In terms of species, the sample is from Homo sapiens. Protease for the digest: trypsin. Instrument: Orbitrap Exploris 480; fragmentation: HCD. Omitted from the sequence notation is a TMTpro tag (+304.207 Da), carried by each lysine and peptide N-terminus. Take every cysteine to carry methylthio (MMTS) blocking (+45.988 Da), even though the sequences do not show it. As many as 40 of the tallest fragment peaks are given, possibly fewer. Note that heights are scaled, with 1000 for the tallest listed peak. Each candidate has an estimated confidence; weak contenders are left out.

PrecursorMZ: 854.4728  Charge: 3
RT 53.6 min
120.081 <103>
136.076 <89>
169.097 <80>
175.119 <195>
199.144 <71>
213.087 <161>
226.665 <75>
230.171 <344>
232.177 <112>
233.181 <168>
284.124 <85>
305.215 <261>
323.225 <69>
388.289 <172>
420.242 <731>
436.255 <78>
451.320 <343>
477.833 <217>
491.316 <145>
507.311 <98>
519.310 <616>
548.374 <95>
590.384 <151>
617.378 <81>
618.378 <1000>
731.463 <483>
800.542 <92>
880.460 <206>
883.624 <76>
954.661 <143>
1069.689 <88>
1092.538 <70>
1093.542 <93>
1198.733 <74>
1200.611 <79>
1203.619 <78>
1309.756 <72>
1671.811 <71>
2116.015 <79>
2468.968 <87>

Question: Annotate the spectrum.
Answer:
  451.320 y1
  883.624 y2
  954.661 y3
  477.833 y3^2
  1069.689 y4
  1198.733 y5
  420.242 b1
  519.310 b2
  618.378 b3
  731.463 b4
  880.460 b5
  1092.538 b7
  491.316 a2
  590.384 a3
  199.144 int(VV)
  213.087 int(PD)
  284.124 int(PDA)
  305.215 cleaved tag
  1093.542 b7 iso1

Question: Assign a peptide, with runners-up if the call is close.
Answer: DVVICPDASLEDAKK (99%)

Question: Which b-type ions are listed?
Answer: b1, b2, b3, b4, b5 and b7.